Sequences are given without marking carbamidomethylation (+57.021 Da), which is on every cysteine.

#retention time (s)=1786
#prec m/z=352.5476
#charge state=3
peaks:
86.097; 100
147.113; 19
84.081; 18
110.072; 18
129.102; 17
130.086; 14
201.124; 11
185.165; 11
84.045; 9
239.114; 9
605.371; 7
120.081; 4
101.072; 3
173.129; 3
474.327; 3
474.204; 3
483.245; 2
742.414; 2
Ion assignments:
imm(L/I) 86.097
y1 147.113
imm(K-NH3) 84.081
imm(H) 110.072
y1-H2O 129.102
y1-NH3 130.086
VT internal 201.124
a2 185.165
TH internal 239.114
y5 605.371
VT-CO internal 173.129
y4 474.327
y6 742.414
Best candidate: LVTHMLTIK
Probability: 99%
Also possible: n/a
PTMs: none; Precursor mass error: +0.1 ppm; Bond coverage: 4 of 8; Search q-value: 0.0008; Precursor neutral mass: 1054.621 Da; Stretches of unproven order: L1-T3, L6-I8

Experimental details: This one is from Microbacterium sp. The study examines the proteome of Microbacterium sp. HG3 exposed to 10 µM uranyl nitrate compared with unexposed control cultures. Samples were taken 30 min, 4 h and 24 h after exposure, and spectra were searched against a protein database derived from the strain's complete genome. Sample details: strain: HG3. Protein digestion was performed with trypsin. Spectra from Q Exactive HF.